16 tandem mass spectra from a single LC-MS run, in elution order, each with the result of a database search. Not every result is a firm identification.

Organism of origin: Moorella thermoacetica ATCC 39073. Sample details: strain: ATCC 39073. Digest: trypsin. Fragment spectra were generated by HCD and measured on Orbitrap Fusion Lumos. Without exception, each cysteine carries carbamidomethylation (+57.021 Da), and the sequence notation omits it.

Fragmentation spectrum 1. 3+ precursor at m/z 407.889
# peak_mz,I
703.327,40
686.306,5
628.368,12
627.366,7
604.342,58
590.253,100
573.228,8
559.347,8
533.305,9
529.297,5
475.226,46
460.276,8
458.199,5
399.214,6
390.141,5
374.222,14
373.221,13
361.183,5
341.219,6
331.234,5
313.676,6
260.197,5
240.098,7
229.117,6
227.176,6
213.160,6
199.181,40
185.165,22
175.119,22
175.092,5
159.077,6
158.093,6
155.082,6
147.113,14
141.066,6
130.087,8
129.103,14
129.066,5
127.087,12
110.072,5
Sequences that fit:
1. RQNWQAPPPK | probable
Elemental formula: C55H84N18O14; Explained intensity: 8%; Bond coverage: 3 of 9; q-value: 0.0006; Residues the ladder does not order: R1-N3, W4-P7
Fragment assignments: y1-H2O = 129.103 | y1-NH3 = 130.087 | y1 = 147.113 | y3 = 341.219 | b3 = 399.214

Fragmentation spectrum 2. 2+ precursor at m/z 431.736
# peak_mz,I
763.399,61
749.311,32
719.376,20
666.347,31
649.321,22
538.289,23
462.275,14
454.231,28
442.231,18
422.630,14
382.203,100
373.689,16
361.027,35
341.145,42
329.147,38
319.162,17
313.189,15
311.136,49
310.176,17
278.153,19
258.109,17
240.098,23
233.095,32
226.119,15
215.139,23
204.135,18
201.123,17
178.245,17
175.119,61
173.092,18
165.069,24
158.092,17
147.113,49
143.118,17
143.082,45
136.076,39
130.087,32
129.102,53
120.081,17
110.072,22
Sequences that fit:
1. VPQDLYK | confident
Elemental formula: C40H63N9O12; Explained intensity: 44%; Bond coverage: 5 of 6; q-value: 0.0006; Residues the ladder does not order: D4-L5
Fragment assignments: y1-H2O = 129.102 | y1-NH3 = 130.087 | immonium Y = 136.076 | y1 = 147.113 | y2 = 310.176 | internal PQD = 341.145 | y6-NH3²⁺ = 373.689 | y6²⁺ = 382.203 | internal PQDL = 454.231 | y4 = 538.289 | y5-NH3 = 649.321 | y5 = 666.347 | y6 = 763.399

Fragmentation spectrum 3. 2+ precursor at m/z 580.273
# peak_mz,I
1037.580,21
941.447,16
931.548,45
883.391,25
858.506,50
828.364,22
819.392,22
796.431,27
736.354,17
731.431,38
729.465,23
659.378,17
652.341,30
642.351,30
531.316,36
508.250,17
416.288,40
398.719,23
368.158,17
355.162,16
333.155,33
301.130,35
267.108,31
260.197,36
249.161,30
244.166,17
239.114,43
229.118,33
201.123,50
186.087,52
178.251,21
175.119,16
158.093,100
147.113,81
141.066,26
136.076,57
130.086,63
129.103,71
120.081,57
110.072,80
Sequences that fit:
1. LYM[Oxidation]EMTVEK | probable
Elemental formula: C50H82N10O17S2; Explained intensity: 25%; Bond coverage: 3 of 8; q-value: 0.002; Protein: DNA-directed RNA polymerase subunit alpha (rpoA, Q2RFS6); Position in protein: 134-142; Residues the ladder does not order: L1-Y2, E4-E8
Fragment assignments: y1-H2O = 129.103 | y1-NH3 = 130.086 | immonium Y = 136.076 | y1 = 147.113 | a2 = 249.161 | y6 = 736.354 | y7-CH4SO = 819.392 | y7 = 883.391
Probably mixed in: NAFTHEAGIHQDGVLK (3+), giving b2 = 186.087 | y2 = 260.197 | b3 = 333.155 | y4 = 416.288 | y5 = 531.316 | y7 = 796.431 | b8 = 828.364 | b9 = 941.447 | y10 = 1037.580

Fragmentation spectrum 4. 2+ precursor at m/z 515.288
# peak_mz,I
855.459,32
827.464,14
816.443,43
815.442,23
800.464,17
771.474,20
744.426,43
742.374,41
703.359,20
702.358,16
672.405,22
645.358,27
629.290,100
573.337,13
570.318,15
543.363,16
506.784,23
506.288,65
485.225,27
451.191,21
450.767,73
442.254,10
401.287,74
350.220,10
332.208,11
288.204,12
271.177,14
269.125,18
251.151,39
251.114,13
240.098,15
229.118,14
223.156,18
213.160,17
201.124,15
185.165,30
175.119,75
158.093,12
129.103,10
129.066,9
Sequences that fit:
1. ERVEDILR | confident
Elemental formula: C43H76N14O15; Explained intensity: 59%; Bond coverage: 6 of 7; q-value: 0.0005; Protein: 2-hydroxyglutaryl-CoA dehydratase, D-component (Moth_1418, Q2RIK8); Position in protein: 362-369; Residues the ladder does not order: E4-D5
Fragment assignments: y1-NH3 = 158.093 | y1 = 175.119 | internal VE-CO = 201.124 | internal VE = 229.118 | b2-NH3 = 269.125 | y2-NH3 = 271.177 | y2 = 288.204 | y3 = 401.287 | y7-NH3²⁺ = 442.254 | y7²⁺ = 450.767 | precursor-H2O²⁺ = 506.288 | b5 = 629.290 | y5 = 645.358 | b6 = 742.374 | y6 = 744.426 | a7 = 827.464 | b7 = 855.459

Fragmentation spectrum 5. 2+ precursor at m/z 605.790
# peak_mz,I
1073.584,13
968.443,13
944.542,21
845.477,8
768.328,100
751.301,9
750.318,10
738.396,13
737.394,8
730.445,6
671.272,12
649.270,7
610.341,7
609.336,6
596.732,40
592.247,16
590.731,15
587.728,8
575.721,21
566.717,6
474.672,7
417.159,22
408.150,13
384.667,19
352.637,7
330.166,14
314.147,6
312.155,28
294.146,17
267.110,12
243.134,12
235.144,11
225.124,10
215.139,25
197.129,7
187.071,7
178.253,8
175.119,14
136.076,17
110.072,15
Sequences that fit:
1. ELSLPGGENHGT | probable
Elemental formula: C50H79N15O20; Explained intensity: 49%; Bond coverage: 5 of 11; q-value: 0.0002; Residues the ladder does not order: E1-L2, G6-N9, H10-T12
Fragment assignments: immonium H = 110.072 | internal GE = 187.071 | a2 = 215.139 | b2-H2O = 225.124 | b2 = 243.134 | b3-H2O = 312.155 | y3 = 314.147 | b3 = 330.166 | y8²⁺ = 384.667 | internal PGGENH = 592.247 | y7 = 671.272 | y8-H2O = 750.318 | y8-NH3 = 751.301 | y8 = 768.328 | y10 = 968.443
Probably mixed in: HEVDILVETR (2+), giving y1 = 175.119 | b2 = 267.110 | y6 = 730.445 | y7 = 845.477 | y8 = 944.542 | y9 = 1073.584

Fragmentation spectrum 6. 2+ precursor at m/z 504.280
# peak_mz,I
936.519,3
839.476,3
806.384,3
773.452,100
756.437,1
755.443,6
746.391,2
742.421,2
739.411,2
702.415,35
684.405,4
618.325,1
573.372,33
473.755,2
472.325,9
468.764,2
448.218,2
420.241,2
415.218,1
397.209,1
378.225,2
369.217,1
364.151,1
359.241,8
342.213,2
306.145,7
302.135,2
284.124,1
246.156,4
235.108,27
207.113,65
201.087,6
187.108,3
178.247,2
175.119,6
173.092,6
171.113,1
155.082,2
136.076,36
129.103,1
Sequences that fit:
1. AYAETILAR | confident
Elemental formula: C45H74N12O14; Explained intensity: 92%; Bond coverage: 8 of 8; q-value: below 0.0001; Residues the ladder does not order: none
Fragment assignments: immonium Y = 136.076 | internal AE-CO = 173.092 | y1 = 175.119 | internal AE = 201.087 | a2 = 207.113 | b2 = 235.108 | y2 = 246.156 | internal AET-H2O = 284.124 | internal AET = 302.135 | b3 = 306.145 | y3-NH3 = 342.213 | y3 = 359.241 | internal YAE = 364.151 | y7-H2O²⁺ = 378.225 | internal AETI = 415.218 | y8²⁺ = 468.764 | y4 = 472.325 | y5 = 573.372 | y6-H2O = 684.405 | y6 = 702.415 | y7-H2O = 755.443 | y7 = 773.452 | y8 = 936.519

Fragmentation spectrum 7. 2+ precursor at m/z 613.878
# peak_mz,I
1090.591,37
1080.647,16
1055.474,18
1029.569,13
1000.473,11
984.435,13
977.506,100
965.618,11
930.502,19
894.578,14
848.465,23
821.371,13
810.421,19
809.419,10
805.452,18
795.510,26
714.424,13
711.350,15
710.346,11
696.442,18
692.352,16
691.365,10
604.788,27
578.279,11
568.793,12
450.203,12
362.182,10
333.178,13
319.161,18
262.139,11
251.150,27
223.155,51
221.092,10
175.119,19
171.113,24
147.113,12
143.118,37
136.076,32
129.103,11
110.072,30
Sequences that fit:
1. RLEALLVVADK | probable
Elemental formula: C55H99N15O16; Explained intensity: 16%; Bond coverage: 5 of 10; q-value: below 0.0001; Protein: ATP-dependent protease subunit HslV (hslV, Q2RJP6); Position in protein: 93-103; Residues the ladder does not order: R1-L6
Fragment assignments: y1-H2O = 129.103 | y1 = 147.113 | y2 = 262.139 | y3 = 333.178 | b6 = 696.442 | b7 = 795.510 | b8 = 894.578 | b9 = 965.618 | b10 = 1080.647
Probably mixed in: YGSILLTGTDGK (2+), giving b2 = 221.092 | y3 = 319.161 | y6 = 578.279 | y7 = 691.365 | b8 = 805.452

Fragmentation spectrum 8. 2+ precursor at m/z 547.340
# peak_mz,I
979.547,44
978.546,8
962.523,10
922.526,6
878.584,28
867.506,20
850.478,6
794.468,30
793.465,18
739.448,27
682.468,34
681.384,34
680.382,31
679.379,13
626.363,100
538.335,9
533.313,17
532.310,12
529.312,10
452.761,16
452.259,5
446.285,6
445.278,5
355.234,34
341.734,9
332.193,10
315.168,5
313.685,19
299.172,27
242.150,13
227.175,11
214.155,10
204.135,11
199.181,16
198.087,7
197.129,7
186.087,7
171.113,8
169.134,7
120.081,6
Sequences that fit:
1. ILQLPPSLGR | probable
Elemental formula: C50H88N14O13; Explained intensity: 36%; Bond coverage: 4 of 9; Residues the ladder does not order: P6-R10
Fragment assignments: a2 = 199.181 | b2 = 227.175 | y6²⁺ = 313.685 | b3 = 355.234 | y5 = 529.312 | precursor-H2O²⁺ = 538.335 | y6 = 626.363 | y7 = 739.448 | y8-NH3 = 850.478 | y8 = 867.506
Probably mixed in: IGQLFSLQGK (2+), giving b2 = 171.113 | y2 = 204.135 | b3 = 299.172 | y3 = 332.193 | y4 = 445.278 | y5 = 532.310 | y6 = 679.379

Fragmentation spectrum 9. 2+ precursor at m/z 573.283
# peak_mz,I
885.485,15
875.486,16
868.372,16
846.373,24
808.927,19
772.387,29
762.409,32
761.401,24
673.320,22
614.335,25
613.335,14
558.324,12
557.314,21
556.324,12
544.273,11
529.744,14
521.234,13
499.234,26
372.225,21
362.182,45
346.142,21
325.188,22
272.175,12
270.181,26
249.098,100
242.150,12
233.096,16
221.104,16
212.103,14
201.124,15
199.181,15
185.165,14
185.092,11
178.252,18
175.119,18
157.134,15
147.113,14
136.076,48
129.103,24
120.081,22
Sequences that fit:
1. EMIVEFSYK | confident
Elemental formula: C53H80N10O16S; Explained intensity: 23%; Bond coverage: 5 of 8; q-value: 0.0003; Protein: Lumazine-binding domain protein (Moth_0342, Q2RLL3); Position in protein: 209-217; Residues the ladder does not order: E1-M2, F6-Y8
Fragment assignments: immonium F = 120.081 | y1-H2O = 129.103 | immonium Y = 136.076 | y1 = 147.113 | a2 = 233.096 | y4 = 544.273 | y5 = 673.320 | y6 = 772.387 | y7 = 885.485

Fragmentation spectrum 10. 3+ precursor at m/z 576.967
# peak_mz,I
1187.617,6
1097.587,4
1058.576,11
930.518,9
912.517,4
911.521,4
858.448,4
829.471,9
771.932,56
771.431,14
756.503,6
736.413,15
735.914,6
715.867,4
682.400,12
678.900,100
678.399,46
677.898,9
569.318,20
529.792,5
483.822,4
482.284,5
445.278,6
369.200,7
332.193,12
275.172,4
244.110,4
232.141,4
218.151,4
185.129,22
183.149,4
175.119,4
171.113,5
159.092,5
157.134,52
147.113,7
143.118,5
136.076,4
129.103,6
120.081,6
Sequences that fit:
1. LGQGWEGATFLSLHGR | confident
Elemental formula: C78H117N23O22; Explained intensity: 23%; Bond coverage: 12 of 15; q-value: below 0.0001; Residues the ladder does not order: L1-G2, G4-W5, G7-A8
Fragment assignments: immonium F = 120.081 | a2 = 143.118 | immonium W = 159.092 | b2 = 171.113 | y1 = 175.119 | y2 = 232.141 | y3 = 369.200 | y4 = 482.284 | y10²⁺ = 529.792 | y5 = 569.318 | y6 = 682.400 | y13²⁺ = 715.867 | y7 = 829.471 | y8 = 930.518 | y10 = 1058.576 | y11 = 1187.617

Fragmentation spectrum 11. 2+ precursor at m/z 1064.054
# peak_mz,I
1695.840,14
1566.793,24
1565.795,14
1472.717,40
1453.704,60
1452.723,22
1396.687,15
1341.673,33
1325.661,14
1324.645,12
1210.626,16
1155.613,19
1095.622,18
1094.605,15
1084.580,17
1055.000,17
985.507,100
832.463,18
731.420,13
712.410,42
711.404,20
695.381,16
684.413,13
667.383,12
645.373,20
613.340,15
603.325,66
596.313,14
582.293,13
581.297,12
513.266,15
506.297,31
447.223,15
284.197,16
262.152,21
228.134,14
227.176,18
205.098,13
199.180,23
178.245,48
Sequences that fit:
1. SIINQVMGEAVPQDALNTAR | probable
Elemental formula: C89H151N27O31S; Explained intensity: 26%; Bond coverage: 6 of 19; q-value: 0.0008; Residues the ladder does not order: S1-V6, G8-E9, P12-D14, A15-R20
Fragment assignments: y6 = 645.373 | y9 = 985.507 | y10 = 1084.580 | y11 = 1155.613 | y13-NH3 = 1324.645 | y13 = 1341.673 | y14 = 1472.717

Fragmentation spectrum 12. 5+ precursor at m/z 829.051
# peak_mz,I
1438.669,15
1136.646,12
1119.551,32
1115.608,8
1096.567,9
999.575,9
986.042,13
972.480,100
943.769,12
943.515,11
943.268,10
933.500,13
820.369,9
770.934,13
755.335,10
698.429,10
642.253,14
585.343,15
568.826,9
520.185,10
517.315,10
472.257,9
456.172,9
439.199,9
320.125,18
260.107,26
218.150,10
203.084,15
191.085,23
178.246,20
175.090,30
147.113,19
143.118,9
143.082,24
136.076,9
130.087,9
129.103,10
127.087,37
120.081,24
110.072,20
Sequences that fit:
1. AMGLTETEIERPIIGVVNAHNELIPGHIHLNNLVEAVK | possible
Fragment assignments: immonium H = 110.072 | y1-H2O = 129.103 | y1-NH3 = 130.087 | y1 = 147.113 | a2 = 175.090 | b2 = 203.084 | b3 = 260.107 | y10²⁺ = 568.826 | y14²⁺ = 770.934 | y9 = 999.575 | y10 = 1136.646

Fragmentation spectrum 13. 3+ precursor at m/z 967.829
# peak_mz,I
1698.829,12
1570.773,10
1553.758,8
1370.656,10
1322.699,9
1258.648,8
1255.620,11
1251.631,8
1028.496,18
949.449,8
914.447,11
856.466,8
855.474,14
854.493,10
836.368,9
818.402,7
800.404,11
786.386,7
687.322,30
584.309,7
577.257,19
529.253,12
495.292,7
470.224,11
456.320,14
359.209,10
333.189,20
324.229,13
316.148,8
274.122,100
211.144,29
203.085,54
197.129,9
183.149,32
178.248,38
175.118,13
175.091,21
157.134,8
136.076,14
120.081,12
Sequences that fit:
1. MAALPILSFQMGASLDNINNIGTHMNK | probable
Elemental formula: C125H205N35O38S3; Explained intensity: 61%; Bond coverage: 11 of 26; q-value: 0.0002; Residues the ladder does not order: M1-A2, L4-M11, G12-A13, S14-L15, N17-I18, G22-T23, H24-K27
Fragment assignments: immonium F = 120.081 | a2 = 175.091 | internal LP-CO = 183.149 | b2 = 203.085 | internal LP = 211.144 | b3 = 274.122 | internal SLD = 316.148 | internal LPI = 324.229 | y4 = 529.253 | y6 = 687.322 | y7 = 800.404 | y8 = 914.447 | y9 = 1028.496 | y11 = 1255.620 | y12 = 1370.656 | y14-NH3 = 1553.758 | y14 = 1570.773 | y16 = 1698.829

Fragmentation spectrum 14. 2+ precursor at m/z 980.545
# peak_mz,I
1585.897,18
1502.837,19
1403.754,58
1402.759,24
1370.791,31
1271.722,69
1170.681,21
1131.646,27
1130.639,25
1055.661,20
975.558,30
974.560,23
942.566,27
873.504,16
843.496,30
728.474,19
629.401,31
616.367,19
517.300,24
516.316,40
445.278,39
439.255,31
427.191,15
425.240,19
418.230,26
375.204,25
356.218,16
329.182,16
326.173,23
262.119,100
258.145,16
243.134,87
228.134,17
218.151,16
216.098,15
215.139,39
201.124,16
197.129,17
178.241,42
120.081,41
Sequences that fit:
1. FNLSQVTDLVDVLAGLQK | confident
Elemental formula: C88H146N22O28; Explained intensity: 50%; Bond coverage: 12 of 17; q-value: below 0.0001; Protein: Uncharacterized protein (Moth_0304, Q2RLQ1); Position in protein: 150-167; Residues the ladder does not order: F1-N2, S4-Q5, G15-K18
Fragment assignments: immonium F = 120.081 | internal LS = 201.124 | internal SQ = 216.098 | internal NL = 228.134 | y2-NH3 = 258.145 | b2 = 262.119 | internal LSQ = 329.182 | b3 = 375.204 | y4 = 445.278 | y5 = 516.316 | y6 = 629.401 | y7 = 728.474 | y8 = 843.496 | y9 = 942.566 | y10 = 1055.661 | y11 = 1170.681 | y12 = 1271.722 | y13 = 1370.791 | y15 = 1585.897
Probably mixed in: IELTVGGSAGVTGTVVVAEAK (2+), giving y2 = 218.151 | b2 = 243.134 | b3 = 356.218 | y4 = 418.230 | y5 = 517.300 | y6 = 616.367 | y9 = 873.504 | y10 = 974.560 | y16 = 1402.759

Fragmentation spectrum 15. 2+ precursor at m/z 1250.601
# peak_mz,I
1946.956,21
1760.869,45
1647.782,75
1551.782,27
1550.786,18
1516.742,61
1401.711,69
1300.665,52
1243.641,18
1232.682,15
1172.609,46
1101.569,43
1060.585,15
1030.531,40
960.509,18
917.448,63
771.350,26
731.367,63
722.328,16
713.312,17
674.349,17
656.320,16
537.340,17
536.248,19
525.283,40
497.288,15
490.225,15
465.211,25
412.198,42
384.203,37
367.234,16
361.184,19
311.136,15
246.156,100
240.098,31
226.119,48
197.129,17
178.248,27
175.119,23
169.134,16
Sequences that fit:
1. EQAPGAWLMDTGAAALWGALEDAR | confident
Elemental formula: C110H166N30O35S; Explained intensity: 78%; Bond coverage: 17 of 23; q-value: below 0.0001; Residues the ladder does not order: E1-A6, A19-L20
Fragment assignments: y1 = 175.119 | internal APG = 226.119 | b2-H2O = 240.098 | y2 = 246.156 | b3-H2O = 311.136 | y3 = 361.184 | internal PGAW = 412.198 | b5-H2O = 465.211 | y4 = 490.225 | internal PGAWL = 525.283 | b6-H2O = 536.248 | internal PGAWLM = 656.320 | y6 = 674.349 | b7-H2O = 722.328 | y7 = 731.367 | y8 = 917.448 | y9 = 1030.531 | y10 = 1101.569 | y11 = 1172.609 | y12 = 1243.641 | y13 = 1300.665 | y14 = 1401.711 | y15 = 1516.742 | y16 = 1647.782 | y17 = 1760.869 | y18 = 1946.956
Probably mixed in: GLPVIGIPGTIDNDIAGTDYTIGFDTAVNTAVEAISR (3+), giving b4 = 367.234 | b6 = 537.340 | y9 = 960.509 | y15 = 1550.786

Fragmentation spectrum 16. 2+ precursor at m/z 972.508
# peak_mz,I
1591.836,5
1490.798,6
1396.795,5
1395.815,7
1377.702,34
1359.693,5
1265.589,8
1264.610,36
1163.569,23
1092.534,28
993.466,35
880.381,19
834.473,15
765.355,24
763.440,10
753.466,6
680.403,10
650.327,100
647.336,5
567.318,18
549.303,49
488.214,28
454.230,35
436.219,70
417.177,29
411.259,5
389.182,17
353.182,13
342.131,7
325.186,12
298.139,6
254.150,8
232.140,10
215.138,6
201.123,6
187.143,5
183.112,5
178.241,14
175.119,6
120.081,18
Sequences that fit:
1. [Gln->pyro-Glu]-QAAVTILTAVLDDPTGYGR | confident
Elemental formula: C86H138N22O29; Explained intensity: 78%; Bond coverage: 12 of 18; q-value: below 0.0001; Residues the ladder does not order: Q1-V4, P14-Y17
Fragment assignments: y1 = 175.119 | internal VT-H2O = 183.112 | internal TI-CO = 187.143 | internal VT = 201.123 | internal TI = 215.138 | y2 = 232.140 | a4 = 325.186 | b4 = 353.182 | b5-H2O = 436.219 | b5 = 454.230 | b6-H2O = 549.303 | b6 = 567.318 | y6 = 650.327 | b7 = 680.403 | b8-H2O = 763.440 | y7 = 765.355 | b9-H2O = 834.473 | y8 = 880.381 | y9 = 993.466 | y10 = 1092.534 | y11 = 1163.569 | y12 = 1264.610 | y13-H2O = 1359.693 | y13 = 1377.702 | y14 = 1490.798 | y15 = 1591.836